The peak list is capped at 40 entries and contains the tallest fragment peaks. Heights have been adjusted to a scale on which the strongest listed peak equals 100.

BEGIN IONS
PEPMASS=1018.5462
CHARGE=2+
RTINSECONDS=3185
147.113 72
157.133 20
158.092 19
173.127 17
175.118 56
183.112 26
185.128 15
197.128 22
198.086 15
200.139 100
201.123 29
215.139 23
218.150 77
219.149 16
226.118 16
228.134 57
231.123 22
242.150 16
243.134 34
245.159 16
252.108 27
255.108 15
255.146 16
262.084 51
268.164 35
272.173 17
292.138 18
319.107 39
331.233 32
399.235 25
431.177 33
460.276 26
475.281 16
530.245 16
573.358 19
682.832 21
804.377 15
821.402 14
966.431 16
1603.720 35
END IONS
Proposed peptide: NIK[Carbamyl]HNGNISLDDVIEIAK
Estimated probability: 0.85
PTMs: carbamylation on K3
Calculated mass: 2035.0698 Da
Mass error: +3.9 ppm
Intensity explained: 55%
Cleavages seen: 9 of 17
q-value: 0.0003
Order taken from the database: N1-I2, H4-N7, I8-D12
Assignments:
y1 147.113
internal-IA-CO 157.133
internal-IA 185.128
a2 200.139
y2-NH3 201.123
internal-IE-CO 215.139
y2 218.150
b2 228.134
internal-IE 243.134
internal-HN 252.108
y3 331.233
b3 399.235
internal-SLDD 431.177
y4 460.276
y5 573.358
b12 2+ 682.832
b7-NH3 804.377
b7 821.402

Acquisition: The proteins had been digested by trypsin. The peptide ions were fragmented by HCD.